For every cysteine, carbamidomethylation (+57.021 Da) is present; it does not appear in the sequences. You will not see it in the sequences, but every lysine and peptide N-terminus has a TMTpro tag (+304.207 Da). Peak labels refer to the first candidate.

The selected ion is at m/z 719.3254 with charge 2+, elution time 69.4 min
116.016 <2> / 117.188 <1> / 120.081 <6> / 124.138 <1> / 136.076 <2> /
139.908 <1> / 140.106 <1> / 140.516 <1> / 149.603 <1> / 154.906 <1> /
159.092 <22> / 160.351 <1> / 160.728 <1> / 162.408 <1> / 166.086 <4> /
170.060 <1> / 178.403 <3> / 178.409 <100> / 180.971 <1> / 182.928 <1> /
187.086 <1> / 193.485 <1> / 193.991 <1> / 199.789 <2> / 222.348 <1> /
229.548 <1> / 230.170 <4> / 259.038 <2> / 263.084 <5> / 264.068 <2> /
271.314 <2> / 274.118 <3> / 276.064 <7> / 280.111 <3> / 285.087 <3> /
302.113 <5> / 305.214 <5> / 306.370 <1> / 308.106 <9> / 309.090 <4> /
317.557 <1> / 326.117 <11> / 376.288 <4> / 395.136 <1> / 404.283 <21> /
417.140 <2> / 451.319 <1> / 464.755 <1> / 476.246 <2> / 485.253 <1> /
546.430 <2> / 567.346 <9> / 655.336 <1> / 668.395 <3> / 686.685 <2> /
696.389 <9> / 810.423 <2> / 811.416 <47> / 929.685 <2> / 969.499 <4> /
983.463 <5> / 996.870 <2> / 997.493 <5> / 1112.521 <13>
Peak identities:
imm(F)	120.081
imm(Y)	136.076
imm(W)	159.092
y1	166.086
internal DW-CO	274.118
internal DC	276.064
internal DW	302.113
cleaved tag	305.214
y2-H2O	308.106
y2	326.117
a1	376.288
b1	404.283
internal DWD	417.140
b2	567.346
a3	668.395
b3	696.389
b4	811.416
a5	969.499
b5	997.493
b6	1112.521
Proposed sequence: VYEDWDCF (prob. 0.90)
Calculated mass: 1436.6243 Da | Bond coverage: 7 of 7 | Species: Homo sapiens | Stretches of unproven order: none

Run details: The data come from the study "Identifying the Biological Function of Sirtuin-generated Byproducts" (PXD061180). Source species: Homo sapiens. The study asks whether O-acetyl-ADP-ribose, a byproduct of sirtuin deacetylation, and related metabolites bind proteins. HCT116 cell lysates were treated with water or each metabolite, heated over a temperature gradient, and the soluble proteome was quantified in one TMTpro multiplex using a proteome integral solubility (PISA) assay. The runs are basic reversed-phase fractions of that single multiplex. The sample was digested using trypsin. The peptide ions were fragmented by HCD; the mass spectrometer was Orbitrap Fusion Lumos.